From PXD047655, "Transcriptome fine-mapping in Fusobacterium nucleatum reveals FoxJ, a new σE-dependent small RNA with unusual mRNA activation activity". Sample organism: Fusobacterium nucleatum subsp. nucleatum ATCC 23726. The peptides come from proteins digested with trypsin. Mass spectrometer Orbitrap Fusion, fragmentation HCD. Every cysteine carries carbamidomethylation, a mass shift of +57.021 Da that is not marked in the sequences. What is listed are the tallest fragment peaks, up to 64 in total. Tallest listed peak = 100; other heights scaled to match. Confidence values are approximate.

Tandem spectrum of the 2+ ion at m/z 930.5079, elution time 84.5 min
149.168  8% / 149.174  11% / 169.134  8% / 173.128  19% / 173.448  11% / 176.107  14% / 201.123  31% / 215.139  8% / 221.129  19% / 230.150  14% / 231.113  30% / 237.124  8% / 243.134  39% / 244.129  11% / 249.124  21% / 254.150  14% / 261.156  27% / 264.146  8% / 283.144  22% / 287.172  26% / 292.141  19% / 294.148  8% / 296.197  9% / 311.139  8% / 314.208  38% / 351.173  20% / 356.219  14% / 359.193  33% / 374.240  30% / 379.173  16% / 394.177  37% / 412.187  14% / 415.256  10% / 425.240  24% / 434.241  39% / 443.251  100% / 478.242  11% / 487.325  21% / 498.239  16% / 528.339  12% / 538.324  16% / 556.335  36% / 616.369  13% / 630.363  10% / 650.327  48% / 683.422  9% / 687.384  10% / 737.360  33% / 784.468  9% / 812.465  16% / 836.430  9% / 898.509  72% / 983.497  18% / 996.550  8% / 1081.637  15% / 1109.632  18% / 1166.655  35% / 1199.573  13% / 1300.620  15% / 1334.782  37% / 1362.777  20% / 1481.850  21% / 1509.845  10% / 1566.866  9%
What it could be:
  LSAAAIREPSLGPVFGM(+15.99)K (very high)
PTMs: oxidation on M17; Monoisotopic mass: 1858.9975 Da; Matched intensity: 37%; Cleavages seen: 9 of 17; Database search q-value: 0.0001; Protein match: Formate--tetrahydrofolate ligase (fhs, Q8RHF4); Measured neutral mass: 1859.001 Da; Stretches of unproven order: L1-S2, A3-R7, P9-S10, P13-V14, M17-K18
Fragment matches: 294.148 -> y2, 351.173 -> y3, 498.239 -> y4, 201.123 -> b2, 683.422 -> b7, 812.465 -> b8, 996.550 -> b10, 1109.632 -> b11, 1166.655 -> b12, 1362.777 -> b14, 1509.845 -> b15, 1566.866 -> b16, 230.150 -> y2-CH4SO, 287.172 -> y3-CH4SO, 434.241 -> y4-CH4SO, 630.363 -> y6-CH4SO, 687.384 -> y7-CH4SO, 254.150 -> b3-H2O, 173.128 -> a2, 784.468 -> a8, 1081.637 -> a11, 1334.782 -> a14, 1481.850 -> a15, 898.509 -> p-CH4SO²⁺
Likely interfering peptide: FTYFTSEFVSPGHPDK (2+), giving 249.124 -> b2, 359.193 -> y3, 412.187 -> b3, 650.327 -> y6, 737.360 -> y7, 836.430 -> y8, 983.497 -> y9, 1199.573 -> y11, 1300.620 -> y12